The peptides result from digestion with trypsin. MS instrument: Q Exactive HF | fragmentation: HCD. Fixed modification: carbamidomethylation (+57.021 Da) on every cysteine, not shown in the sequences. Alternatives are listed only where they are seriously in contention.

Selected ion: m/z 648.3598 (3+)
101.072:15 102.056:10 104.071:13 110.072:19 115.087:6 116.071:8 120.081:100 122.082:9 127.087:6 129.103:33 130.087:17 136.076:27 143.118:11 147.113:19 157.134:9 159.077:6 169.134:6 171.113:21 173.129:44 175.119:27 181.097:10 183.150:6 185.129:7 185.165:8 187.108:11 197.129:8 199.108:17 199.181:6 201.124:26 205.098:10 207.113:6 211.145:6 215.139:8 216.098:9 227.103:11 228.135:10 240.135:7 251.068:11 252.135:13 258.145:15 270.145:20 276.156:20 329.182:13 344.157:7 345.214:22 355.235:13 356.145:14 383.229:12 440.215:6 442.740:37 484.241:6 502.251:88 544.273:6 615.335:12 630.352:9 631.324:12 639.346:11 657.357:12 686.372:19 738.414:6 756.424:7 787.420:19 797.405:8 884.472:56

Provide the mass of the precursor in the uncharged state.
By the relation M = (m/z − 1.00728) × 3, M is 1942.058 Da.

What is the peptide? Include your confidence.
TVQSQLVFGVPTALPEEK
Est. probability: 99%

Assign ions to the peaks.
101.072 imm. Q, 102.056 imm. E, 120.081 imm. F, 129.103 y1-H2O, 130.087 y1-NH3, 147.113 y1, 157.134 int AL-CO, 169.134 int VP-CO, 171.113 int PT-CO, 173.129 a2, 181.097 int PT-H2O, 183.150 int LP-CO, 185.129 int AL, 197.129 int VP, 199.108 int PT, 201.124 b2, 205.098 int FG, 211.145 int LP, 216.098 int QS, 227.103 int PE, 228.135 int VQ, 252.135 int PTA-H2O, 258.145 y2-H2O, 270.145 int PTA, 276.156 y2, 329.182 b3, 344.157 int QSQ, 356.145 int PEE, 383.229 int PTAL, 442.740 y8^2, 484.241 y4-H2O, 502.251 y4, 544.273 b5, 615.335 y5, 639.346 b6-H2O, 657.357 b6, 686.372 y6, 738.414 b7-H2O, 756.424 b7, 787.420 y7, 884.472 y8

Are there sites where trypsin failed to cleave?
The peptide contains none.

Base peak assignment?
The ion observed at m/z 120.081 is imm. F. It represents the immonium ion of phenylalanine.

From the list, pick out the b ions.
b2, b3, b5, b6 and b7.

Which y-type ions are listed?
y1, y2, y4, y5, y6, y7 and y8.